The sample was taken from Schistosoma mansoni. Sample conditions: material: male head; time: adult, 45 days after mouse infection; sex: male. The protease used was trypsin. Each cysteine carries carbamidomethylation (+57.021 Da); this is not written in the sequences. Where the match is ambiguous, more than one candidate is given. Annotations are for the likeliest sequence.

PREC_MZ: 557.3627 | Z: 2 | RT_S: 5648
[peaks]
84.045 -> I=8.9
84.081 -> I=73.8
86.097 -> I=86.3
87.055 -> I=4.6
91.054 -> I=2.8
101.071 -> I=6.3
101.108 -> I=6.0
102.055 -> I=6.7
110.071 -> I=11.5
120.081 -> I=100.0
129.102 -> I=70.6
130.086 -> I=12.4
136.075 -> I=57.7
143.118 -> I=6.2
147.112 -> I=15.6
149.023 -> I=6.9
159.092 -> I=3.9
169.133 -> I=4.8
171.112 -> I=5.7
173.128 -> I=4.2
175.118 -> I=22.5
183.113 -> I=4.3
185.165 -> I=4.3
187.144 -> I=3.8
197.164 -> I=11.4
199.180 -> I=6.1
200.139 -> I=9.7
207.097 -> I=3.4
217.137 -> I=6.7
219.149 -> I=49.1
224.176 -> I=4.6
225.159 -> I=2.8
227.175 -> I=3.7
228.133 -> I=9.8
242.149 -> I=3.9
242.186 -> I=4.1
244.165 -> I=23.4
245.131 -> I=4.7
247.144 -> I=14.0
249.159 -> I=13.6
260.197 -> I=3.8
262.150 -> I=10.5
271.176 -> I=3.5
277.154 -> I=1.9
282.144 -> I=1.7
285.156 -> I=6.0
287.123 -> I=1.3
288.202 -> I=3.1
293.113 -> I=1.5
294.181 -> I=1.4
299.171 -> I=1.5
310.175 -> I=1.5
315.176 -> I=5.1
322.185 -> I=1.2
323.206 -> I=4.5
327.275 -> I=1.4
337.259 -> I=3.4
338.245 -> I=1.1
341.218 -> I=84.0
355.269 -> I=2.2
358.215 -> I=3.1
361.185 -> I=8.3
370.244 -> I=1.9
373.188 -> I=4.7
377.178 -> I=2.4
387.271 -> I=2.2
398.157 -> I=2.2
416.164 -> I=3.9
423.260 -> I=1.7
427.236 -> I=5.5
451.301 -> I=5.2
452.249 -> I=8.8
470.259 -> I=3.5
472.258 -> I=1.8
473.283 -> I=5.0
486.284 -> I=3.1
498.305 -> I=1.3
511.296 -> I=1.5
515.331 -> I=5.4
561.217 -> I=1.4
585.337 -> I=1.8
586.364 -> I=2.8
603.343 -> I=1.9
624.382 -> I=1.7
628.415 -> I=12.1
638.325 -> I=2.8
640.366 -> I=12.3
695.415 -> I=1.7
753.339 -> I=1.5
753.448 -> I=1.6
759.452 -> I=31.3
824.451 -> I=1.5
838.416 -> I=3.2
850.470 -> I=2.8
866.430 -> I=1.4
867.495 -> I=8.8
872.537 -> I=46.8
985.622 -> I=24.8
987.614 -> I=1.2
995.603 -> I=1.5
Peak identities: y_1 +R at 175.118; y_2 +L at 288.202; y_3 +V at 387.271; y_4 +Q at 515.331; y_5 +L at 628.415; y_6 +M at 759.452; y_7 +I at 872.537; y_8 +L at 985.622; b_2 +KL at 242.186; b_3 +I at 355.269; y_2-NH3 at 271.176; y_3-NH3 at 370.244; y_4-NH3 at 498.305; b_2-H2O at 224.176; b_2-NH3 at 225.159; b_3-H2O at 337.259; b_3-NH3 at 338.245; a_1 at 101.108; a_3 at 327.275; int(LQV) at 341.218; int(LIM) at 358.215; int(MLQ) at 373.188; int(MLQV) at 472.258; immonium Q-NH3 at 84.045; immonium K-NH3 at 84.081; immonium L/I at 86.097; immonium Q at 101.071
Proposed sequence: KLIMLQVLR
Estimated probability: 0.99
Modified residues: none
Chemical formula: C51H96N14O11S
Mass error: +0.4 ppm
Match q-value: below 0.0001
Residues whose order the peaks leave open: none